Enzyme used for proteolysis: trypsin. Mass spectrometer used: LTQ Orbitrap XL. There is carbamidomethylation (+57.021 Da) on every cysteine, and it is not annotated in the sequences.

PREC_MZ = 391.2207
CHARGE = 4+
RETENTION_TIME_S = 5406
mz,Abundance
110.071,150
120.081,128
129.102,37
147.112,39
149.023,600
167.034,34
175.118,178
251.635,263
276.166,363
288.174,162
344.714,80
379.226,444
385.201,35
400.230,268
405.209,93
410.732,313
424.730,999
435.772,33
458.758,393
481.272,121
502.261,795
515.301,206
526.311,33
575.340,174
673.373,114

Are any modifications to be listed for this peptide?
No, nothing to report.

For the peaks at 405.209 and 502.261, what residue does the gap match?
With a residue mass of 97.053, proline (P) matches the gap of 97.052.

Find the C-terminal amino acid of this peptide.
Arginine, written R.

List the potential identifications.
- IRPAHICLVPETR (99%)

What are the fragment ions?
110.071 (imm(H)), 175.118 (y1), 251.635 (y4++), 276.166 (y2), 288.174 (b5++), 344.714 (b6++), 405.209 (y3), 424.730 (b7++), 481.272 (b8++), 502.261 (y4), 575.340 (b5)

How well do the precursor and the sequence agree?
Error -1.4 ppm vs. calculated m/z 391.2212.

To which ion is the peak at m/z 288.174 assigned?
m/z: 288.174 | Ion: b5++ | Description: the first 5 residues (IRPAH), charge 2+